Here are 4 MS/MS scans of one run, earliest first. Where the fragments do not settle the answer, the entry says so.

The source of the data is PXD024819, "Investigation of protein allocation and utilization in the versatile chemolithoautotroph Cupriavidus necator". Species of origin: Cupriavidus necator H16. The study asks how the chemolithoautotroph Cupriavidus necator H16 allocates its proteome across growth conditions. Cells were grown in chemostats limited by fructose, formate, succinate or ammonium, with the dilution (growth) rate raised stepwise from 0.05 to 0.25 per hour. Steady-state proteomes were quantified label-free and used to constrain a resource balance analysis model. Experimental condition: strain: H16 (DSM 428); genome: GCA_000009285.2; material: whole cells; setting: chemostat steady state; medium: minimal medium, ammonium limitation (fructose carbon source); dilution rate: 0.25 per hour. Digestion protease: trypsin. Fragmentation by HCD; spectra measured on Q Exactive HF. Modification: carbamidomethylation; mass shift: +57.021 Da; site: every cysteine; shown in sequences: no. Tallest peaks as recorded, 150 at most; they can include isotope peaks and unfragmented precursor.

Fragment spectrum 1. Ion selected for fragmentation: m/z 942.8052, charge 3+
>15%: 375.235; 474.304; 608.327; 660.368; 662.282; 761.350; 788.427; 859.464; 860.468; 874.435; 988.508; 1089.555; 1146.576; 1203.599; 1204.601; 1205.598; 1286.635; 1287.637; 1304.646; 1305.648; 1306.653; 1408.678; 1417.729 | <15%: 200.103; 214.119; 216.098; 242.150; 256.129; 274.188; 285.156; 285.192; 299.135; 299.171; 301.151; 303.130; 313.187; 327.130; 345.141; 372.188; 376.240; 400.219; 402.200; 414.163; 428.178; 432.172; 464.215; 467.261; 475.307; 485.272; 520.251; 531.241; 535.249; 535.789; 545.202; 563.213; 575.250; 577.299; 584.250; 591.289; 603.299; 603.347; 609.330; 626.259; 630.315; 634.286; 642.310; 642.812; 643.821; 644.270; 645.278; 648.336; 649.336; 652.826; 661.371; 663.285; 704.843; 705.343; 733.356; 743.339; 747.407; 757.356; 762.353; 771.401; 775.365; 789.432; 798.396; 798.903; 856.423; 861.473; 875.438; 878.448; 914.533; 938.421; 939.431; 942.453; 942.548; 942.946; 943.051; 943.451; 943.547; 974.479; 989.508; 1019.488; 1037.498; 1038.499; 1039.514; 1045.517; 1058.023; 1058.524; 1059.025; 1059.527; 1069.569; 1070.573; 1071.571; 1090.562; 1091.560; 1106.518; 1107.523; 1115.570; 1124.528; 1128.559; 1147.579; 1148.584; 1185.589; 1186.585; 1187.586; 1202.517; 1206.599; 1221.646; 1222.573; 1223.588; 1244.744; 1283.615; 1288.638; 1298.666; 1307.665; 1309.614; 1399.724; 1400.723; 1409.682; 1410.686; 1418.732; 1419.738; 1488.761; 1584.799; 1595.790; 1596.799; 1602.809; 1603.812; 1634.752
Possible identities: {"VSSGAEMVLYSVNAITGGTEAQGEVTVR via the M+1 peak": "high"}
Fragment matches:
ion	m/z
internal-AQ	200.103
internal-VN	214.119
internal-SGA	216.098
b3-H2O	256.129
y2	274.188
internal-VNA	285.156
internal-NAI	299.171
internal-SVN	301.151
internal-SSGA	303.130
internal-SGAE	345.141
internal-SVNA	372.188
y3	375.235
y3 isotope	376.240
internal-NAIT	400.219
b5	402.200
internal-YSVN	464.215
y4	474.304
y4 isotope	475.307
b6	531.241
y5	603.347
a7	634.286
y13-H2O 2+	643.821
b7-H2O	644.270
b7-H2O isotope	645.278
y13 2+	652.826
y6	660.368
y6 isotope	661.371
b7	662.282
b7 isotope	663.285
a8	733.356
b8-H2O	743.339
b8	761.350
b8 isotope	762.353
y7-NH3	771.401
y7	788.427
y7 isotope	789.432
b9-H2O	856.423
y8	859.464
y8 isotope	860.468
y8 2nd isotope	861.473
b9	874.435
b9 isotope	875.438
y9	988.508
y9 isotope	989.508
b10-H2O	1019.488
b10	1037.498
b10 isotope	1038.499
y10	1089.555
y10 isotope	1090.562
y10 2nd isotope	1091.560
b11-H2O	1106.518
b11-H2O isotope	1107.523
b11	1124.528
y11-H2O	1128.559
y11	1146.576
y11 isotope	1147.579
y11 2nd isotope	1148.584
y12-H2O	1185.589
y12-H2O isotope	1186.585
y12-H2O 2nd isotope	1187.586
y12	1203.599
y12 isotope	1204.601
y12 2nd isotope	1205.598
y12 3rd isotope	1206.599
y13-H2O	1286.635
y13-H2O isotope	1287.637
y13-H2O 2nd isotope	1288.638
y13	1304.646
y13 isotope	1305.648
y13 2nd isotope	1306.653
y13 3rd isotope	1307.665
y14-H2O	1399.724
y14-H2O isotope	1400.723
b14	1408.678
b14 isotope	1409.682
b14 2nd isotope	1410.686
y14	1417.729
y14 isotope	1418.732
y14 2nd isotope	1419.738
y15	1488.761
y16-H2O	1584.799
y16	1602.809
y16 isotope	1603.812

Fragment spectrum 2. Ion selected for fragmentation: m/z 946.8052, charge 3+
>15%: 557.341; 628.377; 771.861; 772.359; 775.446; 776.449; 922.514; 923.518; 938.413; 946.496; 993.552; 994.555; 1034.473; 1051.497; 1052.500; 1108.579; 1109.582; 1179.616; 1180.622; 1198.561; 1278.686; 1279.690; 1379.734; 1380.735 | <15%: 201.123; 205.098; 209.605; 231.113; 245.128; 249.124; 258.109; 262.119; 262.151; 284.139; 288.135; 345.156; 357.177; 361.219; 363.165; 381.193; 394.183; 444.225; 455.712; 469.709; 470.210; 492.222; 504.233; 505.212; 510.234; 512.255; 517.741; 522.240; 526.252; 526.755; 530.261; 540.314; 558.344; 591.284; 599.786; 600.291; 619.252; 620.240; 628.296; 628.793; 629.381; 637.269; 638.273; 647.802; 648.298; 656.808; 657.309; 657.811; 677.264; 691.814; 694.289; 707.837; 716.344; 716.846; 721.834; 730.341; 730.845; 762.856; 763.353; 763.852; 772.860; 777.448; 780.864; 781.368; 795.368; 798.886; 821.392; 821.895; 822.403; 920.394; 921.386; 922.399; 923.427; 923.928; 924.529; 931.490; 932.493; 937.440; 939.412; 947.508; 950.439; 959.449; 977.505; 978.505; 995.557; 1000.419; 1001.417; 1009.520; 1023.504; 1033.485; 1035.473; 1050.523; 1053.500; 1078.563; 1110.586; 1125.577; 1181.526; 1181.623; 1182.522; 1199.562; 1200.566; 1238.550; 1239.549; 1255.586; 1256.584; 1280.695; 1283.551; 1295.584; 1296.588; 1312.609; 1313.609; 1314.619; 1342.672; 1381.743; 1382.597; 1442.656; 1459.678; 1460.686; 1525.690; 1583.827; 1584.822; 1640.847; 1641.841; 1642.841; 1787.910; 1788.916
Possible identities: {"QQHGAN[Deamidated]GPFLFGGFTVADAFFAPVVSR": "high"}
Fragment matches:
ion	m/z
internal-TV	201.123
internal-FG	205.098
internal-FT-H2O	231.113
internal-PF	245.128
internal-FT	249.124
internal-ADA	258.109
internal-FGG	262.119
y2	262.151
internal-VADA	357.177
y3	361.219
internal-GGFT	363.165
b3	394.183
b9 2+	469.709
b9 2+ isotope	470.210
b5-H2O	504.233
b5-NH3	505.212
b10-NH3 2+	517.741
b5	522.240
b10 2+	526.252
b10 2+ isotope	526.755
y5-NH3	540.314
y5	557.341
y5 isotope	558.344
b11 2+	599.786
b11 2+ isotope	600.291
b6-NH3	620.240
b12 2+	628.296
y6	628.377
b12 2+ isotope	628.793
y6 isotope	629.381
b6	637.269
b6 isotope	638.273
b13-H2O 2+	647.802
b13-NH3 2+	648.298
b13 2+	656.808
b13 2+ isotope	657.309
b13 2+ 2nd isotope	657.811
b7-NH3	677.264
b7	694.289
b14-NH3 2+	721.834
b14 2+	730.341
b14 2+ isotope	730.845
b15-H2O 2+	771.861
b15-H2O 2+ isotope	772.359
b15-H2O 2+ 2nd isotope	772.860
y7	775.446
y7 isotope	776.449
y7 2nd isotope	777.448
b15 2+	780.864
b15 2+ isotope	781.368
b16-H2O 2+	821.392
b16-H2O 2+ isotope	821.895
b16-H2O 2+ 2nd isotope	822.403
b9-H2O	920.394
b9-NH3	921.386
y8	922.514
b18 2+	923.427
y8 isotope	923.518
b18 2+ isotope	923.928
y8 2nd isotope	924.529
b9	938.413
b9 isotope	939.412
b19-NH3 2+	950.439
y9	993.552
y9 isotope	994.555
y9 2nd isotope	995.557
a10	1023.504
b10-H2O	1033.485
b10-NH3	1034.473
b10-NH3 isotope	1035.473
b10	1051.497
b10 isotope	1052.500
b10 2nd isotope	1053.500
y10	1108.579
y10 isotope	1109.582
y10 2nd isotope	1110.586
y11	1179.616
y11 isotope	1180.622
y11 2nd isotope	1181.623
b11	1198.561
b11 isotope	1199.562
b11 2nd isotope	1200.566
b12-NH3	1238.550
b12-NH3 isotope	1239.549
b12	1255.586
b12 isotope	1256.584
y12	1278.686
y12 isotope	1279.690
y12 2nd isotope	1280.695
b13-NH3	1295.584
b13-NH3 isotope	1296.588
b13	1312.609
b13 isotope	1313.609
b13 2nd isotope	1314.619
y13	1379.734
y13 isotope	1380.735
y13 2nd isotope	1381.743
b14-NH3	1442.656
b14	1459.678
b14 isotope	1460.686
y15	1583.827
y15 isotope	1584.822
y16	1640.847
y16 isotope	1641.841
y16 2nd isotope	1642.841
y17	1787.910
y17 isotope	1788.916

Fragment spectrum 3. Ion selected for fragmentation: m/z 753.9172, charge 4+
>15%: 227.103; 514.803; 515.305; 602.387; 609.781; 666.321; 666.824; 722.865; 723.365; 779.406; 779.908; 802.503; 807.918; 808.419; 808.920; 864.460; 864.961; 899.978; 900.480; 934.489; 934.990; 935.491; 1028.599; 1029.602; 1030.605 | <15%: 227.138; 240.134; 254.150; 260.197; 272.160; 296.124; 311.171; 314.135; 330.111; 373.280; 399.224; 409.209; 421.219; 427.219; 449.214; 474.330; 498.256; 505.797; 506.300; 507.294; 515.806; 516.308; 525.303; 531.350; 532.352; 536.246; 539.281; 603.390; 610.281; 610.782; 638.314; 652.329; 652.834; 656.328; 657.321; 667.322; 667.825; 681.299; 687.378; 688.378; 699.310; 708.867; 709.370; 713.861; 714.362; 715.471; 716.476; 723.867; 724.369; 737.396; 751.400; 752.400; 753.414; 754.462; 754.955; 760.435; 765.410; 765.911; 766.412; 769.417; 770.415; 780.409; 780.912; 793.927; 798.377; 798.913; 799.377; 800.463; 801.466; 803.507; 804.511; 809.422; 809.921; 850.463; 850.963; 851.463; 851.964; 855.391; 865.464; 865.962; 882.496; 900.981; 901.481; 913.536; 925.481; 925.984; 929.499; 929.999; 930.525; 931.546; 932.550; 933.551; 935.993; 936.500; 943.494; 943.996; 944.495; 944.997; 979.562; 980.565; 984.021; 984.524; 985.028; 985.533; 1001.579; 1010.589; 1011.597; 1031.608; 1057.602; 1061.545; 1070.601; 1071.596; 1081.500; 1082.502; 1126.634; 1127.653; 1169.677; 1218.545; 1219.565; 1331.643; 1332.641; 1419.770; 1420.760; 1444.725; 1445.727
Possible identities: {"[Delta:H(2)C(2)]-DLGHSYVGPEHLLIGLASVPESIAGTLLK": "medium"}
Fragment matches:
ion	m/z
internal-PE	227.103
a2	227.138
internal-VGP	254.150
y2	260.197
internal-LAS	272.160
internal-PES-H2O	296.124
internal-PES	314.135
y3	373.280
a4	421.219
internal-PESI	427.219
b4	449.214
y4	474.330
internal-PESIA	498.256
y10-H2O 2+	505.797
y10-H2O 2+ isotope	506.300
y10 2+	514.803
y10 2+ isotope	515.305
y10 2+ 2nd isotope	515.806
y10 2+ 3rd isotope	516.308
y5	531.350
y5 isotope	532.352
b5	536.246
y6	602.387
y6 isotope	603.390
b11 2+	609.781
b11 2+ isotope	610.281
b11 2+ 2nd isotope	610.782
b12-H2O 2+	657.321
b12 2+	666.321
b12 2+ isotope	666.824
b12 2+ 2nd isotope	667.322
b12 2+ 3rd isotope	667.825
b6-H2O	681.299
b6	699.310
b13-H2O 2+	713.861
b13-H2O 2+ isotope	714.362
y7	715.471
y7 isotope	716.476
b13 2+	722.865
b13 2+ isotope	723.365
b13 2+ 2nd isotope	723.867
b13 2+ 3rd isotope	724.369
b14 2+	779.406
b14 2+ isotope	779.908
b14 2+ 2nd isotope	780.409
b14 2+ 3rd isotope	780.912
b7	798.377
b15-H2O 2+	798.913
b7 isotope	799.377
y8	802.503
y8 isotope	803.507
y8 2nd isotope	804.511
b15 2+	807.918
b15 2+ isotope	808.419
b15 2+ 2nd isotope	808.920
b15 2+ 3rd isotope	809.422
b8	855.391
b16 2+	864.460
b16 2+ isotope	864.961
b16 2+ 2nd isotope	865.464
b16 2+ 3rd isotope	865.962
b17 2+	899.978
b17 2+ isotope	900.480
b17 2+ 2nd isotope	900.981
b17 2+ 3rd isotope	901.481
y9-H2O	913.536
y9	931.546
y9 isotope	932.550
y9 2nd isotope	933.551
b18-H2O 2+	934.489
b18-H2O 2+ isotope	934.990
b18-H2O 2+ 2nd isotope	935.491
b18-H2O 2+ 3rd isotope	935.993
b18 2+	943.494
b18 2+ isotope	943.996
b18 2+ 2nd isotope	944.495
b18 2+ 3rd isotope	944.997
b19-H2O 2+	984.021
b19-H2O 2+ isotope	984.524
b19-H2O 2+ 2nd isotope	985.028
b19-H2O 2+ 3rd isotope	985.533
y10-H2O	1010.589
y10-H2O isotope	1011.597
y10	1028.599
y10 isotope	1029.602
y10 2nd isotope	1030.605
y10 3rd isotope	1031.608
b10	1081.500
b10 isotope	1082.502
b11	1218.545
b12	1331.643
b12 isotope	1332.641
b13	1444.725
b13 isotope	1445.727

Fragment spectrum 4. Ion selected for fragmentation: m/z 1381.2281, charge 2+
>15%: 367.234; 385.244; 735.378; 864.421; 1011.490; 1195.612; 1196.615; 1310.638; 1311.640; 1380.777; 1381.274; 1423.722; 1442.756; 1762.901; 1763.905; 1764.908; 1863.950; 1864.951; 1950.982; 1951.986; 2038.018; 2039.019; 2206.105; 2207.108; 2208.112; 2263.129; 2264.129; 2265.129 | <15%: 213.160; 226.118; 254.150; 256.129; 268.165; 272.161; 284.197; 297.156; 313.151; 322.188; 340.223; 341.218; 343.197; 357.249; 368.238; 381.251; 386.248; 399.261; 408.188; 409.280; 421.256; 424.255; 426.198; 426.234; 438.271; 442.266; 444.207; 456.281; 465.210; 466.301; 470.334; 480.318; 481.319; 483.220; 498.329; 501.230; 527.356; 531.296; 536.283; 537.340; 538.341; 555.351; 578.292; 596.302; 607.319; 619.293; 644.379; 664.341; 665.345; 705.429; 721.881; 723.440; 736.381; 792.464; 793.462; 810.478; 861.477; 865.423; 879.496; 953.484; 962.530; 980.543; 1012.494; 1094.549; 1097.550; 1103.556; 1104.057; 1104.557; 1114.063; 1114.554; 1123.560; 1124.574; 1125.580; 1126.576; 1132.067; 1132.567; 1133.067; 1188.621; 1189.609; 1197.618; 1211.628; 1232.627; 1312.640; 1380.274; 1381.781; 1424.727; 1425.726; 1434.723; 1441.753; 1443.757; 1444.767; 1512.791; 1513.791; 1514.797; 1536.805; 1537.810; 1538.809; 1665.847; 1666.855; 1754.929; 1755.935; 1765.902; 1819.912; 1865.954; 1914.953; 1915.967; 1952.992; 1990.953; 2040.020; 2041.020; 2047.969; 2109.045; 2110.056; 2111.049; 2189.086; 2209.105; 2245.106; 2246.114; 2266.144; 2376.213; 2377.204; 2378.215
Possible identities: {"IVATLGPASSTPELIDALFEAGADVFR via the M+1 peak": "high"}
Fragment matches:
ion	m/z
b2	213.160
internal-GPA	226.118
internal-VAT-H2O	254.150
internal-PAS	256.129
internal-LGP	268.165
internal-VAT	272.161
b3	284.197
internal-GPAS	313.151
y2	322.188
internal-ATLG	343.197
a4	357.249
b4-H2O	367.234
b4-H2O isotope	368.238
b4	385.244
b4 isotope	386.248
y3	421.256
internal-PASST	444.207
a5	470.334
b5-H2O	480.318
b5-H2O isotope	481.319
b5	498.329
a6	527.356
y4	536.283
b6-H2O	537.340
b6-H2O isotope	538.341
b6	555.351
y5	607.319
y6	664.341
y6 isotope	665.345
b8-H2O	705.429
b8	723.440
y7	735.378
y7 isotope	736.381
b9-H2O	792.464
b9-H2O isotope	793.462
b9	810.478
y8	864.421
y8 isotope	865.423
b10-H2O	879.496
b11-H2O	980.543
y9	1011.490
y9 isotope	1012.494
y21-H2O 2+	1094.549
y21 2+	1103.556
y21 2+ isotope	1104.057
y21 2+ 2nd isotope	1104.557
y22-NH3 2+	1123.560
y10	1124.574
y10 isotope	1125.580
y10 2nd isotope	1126.576
y22 2+	1132.067
y22 2+ isotope	1132.567
y22 2+ 2nd isotope	1133.067
y11	1195.612
y11 isotope	1196.615
y11 2nd isotope	1197.618
y12	1310.638
y12 isotope	1311.640
y12 2nd isotope	1312.640
y13	1423.722
y13 isotope	1424.727
y13 2nd isotope	1425.726
y14	1536.805
y14 isotope	1537.810
y14 2nd isotope	1538.809
y15	1665.847
y15 isotope	1666.855
y16	1762.901
y16 isotope	1763.905
y16 2nd isotope	1764.908
y16 3rd isotope	1765.902
y17	1863.950
y17 isotope	1864.951
y17 2nd isotope	1865.954
y18	1950.982
y18 isotope	1951.986
y18 2nd isotope	1952.992
y19	2038.018
y19 isotope	2039.019
y19 2nd isotope	2040.020
y19 3rd isotope	2041.020
y20	2109.045
y20 isotope	2110.056
y20 2nd isotope	2111.049
y21	2206.105
y21 isotope	2207.108
y21 2nd isotope	2208.112
y21 3rd isotope	2209.105
y22-H2O	2245.106
y22-H2O isotope	2246.114
y22	2263.129
y22 isotope	2264.129
y22 2nd isotope	2265.129
y22 3rd isotope	2266.144
y23	2376.213
y23 isotope	2377.204
y23 2nd isotope	2378.215